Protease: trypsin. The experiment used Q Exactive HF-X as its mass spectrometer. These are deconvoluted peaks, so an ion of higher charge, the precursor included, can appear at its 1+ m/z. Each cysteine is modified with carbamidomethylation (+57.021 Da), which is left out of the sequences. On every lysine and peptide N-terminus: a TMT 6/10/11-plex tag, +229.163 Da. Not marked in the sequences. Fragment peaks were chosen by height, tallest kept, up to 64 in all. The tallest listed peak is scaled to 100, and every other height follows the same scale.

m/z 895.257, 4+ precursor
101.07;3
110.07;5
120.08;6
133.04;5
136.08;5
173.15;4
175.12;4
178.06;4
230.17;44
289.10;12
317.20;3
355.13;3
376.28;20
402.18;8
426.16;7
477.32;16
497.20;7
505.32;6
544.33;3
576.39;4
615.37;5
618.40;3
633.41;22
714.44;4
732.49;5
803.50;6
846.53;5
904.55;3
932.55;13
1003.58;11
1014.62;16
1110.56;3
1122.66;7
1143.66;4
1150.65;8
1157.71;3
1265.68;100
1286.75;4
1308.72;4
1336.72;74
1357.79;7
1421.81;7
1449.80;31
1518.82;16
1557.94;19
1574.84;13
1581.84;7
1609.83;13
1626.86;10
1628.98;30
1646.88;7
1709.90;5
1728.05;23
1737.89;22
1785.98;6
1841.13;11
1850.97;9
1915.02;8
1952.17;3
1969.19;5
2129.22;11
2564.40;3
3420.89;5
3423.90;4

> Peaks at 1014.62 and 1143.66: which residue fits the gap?
The gap is 129.04, which matches glutamate (E), residue mass 129.04.

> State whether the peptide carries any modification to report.
None.

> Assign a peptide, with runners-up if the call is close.
SKEEAFDAICQLVAGKEPANVGVTK
Confidence: 99%

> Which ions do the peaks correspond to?
| m/z | ion |
|---|---|
| 101.07 | Q immonium |
| 120.08 | F immonium |
| 133.04 | C(cam) immonium |
| 230.17 | whole tag |
| 289.10 | internal CQ |
| 317.20 | b_1 |
| 376.28 | y_1 |
| 402.18 | internal ICQ |
| 477.32 | y_2 |
| 544.33 | internal GKE |
| 576.39 | y_3 |
| 615.37 | internal AGKE |
| 633.41 | y_4 |
| 732.49 | y_5 |
| 803.50 | b_3 |
| 846.53 | y_6 |
| 904.55 | a_4 |
| 932.55 | b_4 |
| 1003.58 | b_5 |
| 1014.62 | y_8 |
| 1122.66 | a_6 |
| 1143.66 | y_9 |
| 1150.65 | b_6 |
| 1265.68 | b_7 |
| 1308.72 | a_8 |
| 1336.72 | b_8 |
| 1421.81 | a_9 |
| 1449.80 | b_9 |
| 1557.94 | y_11 |
| 1581.84 | a_10 |
| 1609.83 | b_10 |
| 1628.98 | y_12 |
| 1709.90 | a_11 |
| 1728.05 | y_13 |
| 1737.89 | b_11 |
| 1841.13 | y_14 |
| 1850.97 | b_12 |
| 1952.17 | y_15-NH3 |
| 1969.19 | y_15 |
| 2129.22 | y_16 |
| 2564.40 | b_17 |

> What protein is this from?
Tubulin polymerization-promoting protein family member 3 (TPPP3, Q9BW30), residues 91 to 115.

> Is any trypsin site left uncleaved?
missed=2; after K2 and K16.

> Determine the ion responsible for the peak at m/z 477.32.
The ion y_2 gives the peak at m/z 477.32; it corresponds to the last 2 residues (TK), charge 1+.